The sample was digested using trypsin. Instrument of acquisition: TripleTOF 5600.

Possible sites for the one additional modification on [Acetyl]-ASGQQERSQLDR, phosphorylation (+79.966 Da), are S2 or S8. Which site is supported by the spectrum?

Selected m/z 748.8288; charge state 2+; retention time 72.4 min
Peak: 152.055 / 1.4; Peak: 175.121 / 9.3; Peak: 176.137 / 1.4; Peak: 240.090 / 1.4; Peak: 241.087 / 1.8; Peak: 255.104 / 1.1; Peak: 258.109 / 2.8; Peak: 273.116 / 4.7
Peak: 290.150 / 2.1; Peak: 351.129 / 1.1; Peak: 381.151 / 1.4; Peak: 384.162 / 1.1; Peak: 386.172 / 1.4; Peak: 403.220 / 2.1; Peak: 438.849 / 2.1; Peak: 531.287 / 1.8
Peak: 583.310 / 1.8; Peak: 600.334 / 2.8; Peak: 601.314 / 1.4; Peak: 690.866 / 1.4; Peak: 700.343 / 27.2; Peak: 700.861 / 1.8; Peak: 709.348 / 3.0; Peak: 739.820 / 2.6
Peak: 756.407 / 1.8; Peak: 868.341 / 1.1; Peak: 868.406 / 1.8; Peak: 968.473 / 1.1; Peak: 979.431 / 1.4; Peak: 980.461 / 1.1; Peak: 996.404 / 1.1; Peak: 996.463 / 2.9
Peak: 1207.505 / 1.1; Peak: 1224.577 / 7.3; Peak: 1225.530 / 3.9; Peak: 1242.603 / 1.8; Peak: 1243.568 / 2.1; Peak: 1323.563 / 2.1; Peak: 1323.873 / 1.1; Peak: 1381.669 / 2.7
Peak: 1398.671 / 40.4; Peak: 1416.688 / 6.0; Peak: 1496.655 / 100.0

Assigned site S8: [Acetyl]-ASGQQERS[Phospho]QLDR. S8 accounts for b3 at 258.109 and b4 at 386.172, which S2 cannot do.

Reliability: 0.99
Interpreted peaks: y1 175.121; b3 258.109; y2-NH3 273.116; y2 290.150; b4 386.172; y4 531.287; p-H2O++ 739.820; y6-H3PO4 756.407; b8-H3PO4 868.406; b9-H3PO4 996.463; b10 1207.505; b11-H3PO4 1224.577; p 1496.655